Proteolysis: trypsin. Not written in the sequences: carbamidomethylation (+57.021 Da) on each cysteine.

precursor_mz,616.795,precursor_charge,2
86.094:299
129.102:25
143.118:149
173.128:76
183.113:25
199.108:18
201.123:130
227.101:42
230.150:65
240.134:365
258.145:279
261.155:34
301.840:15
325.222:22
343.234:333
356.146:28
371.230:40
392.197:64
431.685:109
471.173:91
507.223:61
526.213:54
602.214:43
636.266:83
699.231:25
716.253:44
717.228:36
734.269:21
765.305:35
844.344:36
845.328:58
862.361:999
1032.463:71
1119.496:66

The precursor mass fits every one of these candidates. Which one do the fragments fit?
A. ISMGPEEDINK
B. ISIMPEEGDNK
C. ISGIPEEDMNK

Selected: C, ISGIPEEDMNK. Per candidate, the matched b and y ions number 4 for A, 4 for B and 12 for C.

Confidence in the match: confident
Matched peaks: y2 (261.155), y3 (392.197), y4 (507.223), y5 (636.266), y6 (765.305), y7 (862.361), y7(2+) (431.685), y9 (1032.463), y10 (1119.496), b2 (201.123), b3 (258.145), b4 (371.230), y1-18 (129.102), y7-18 (844.344), y7-17 (845.328), b2-18 (183.113), b3-18 (240.134), a2 (173.128), a3 (230.150), a4 (343.234), int. PE-28 (199.108), int. PE (227.101), int. PEE (356.146), int. PEED (471.173), int. PEEDM (602.214), int. PEEDMN (716.253)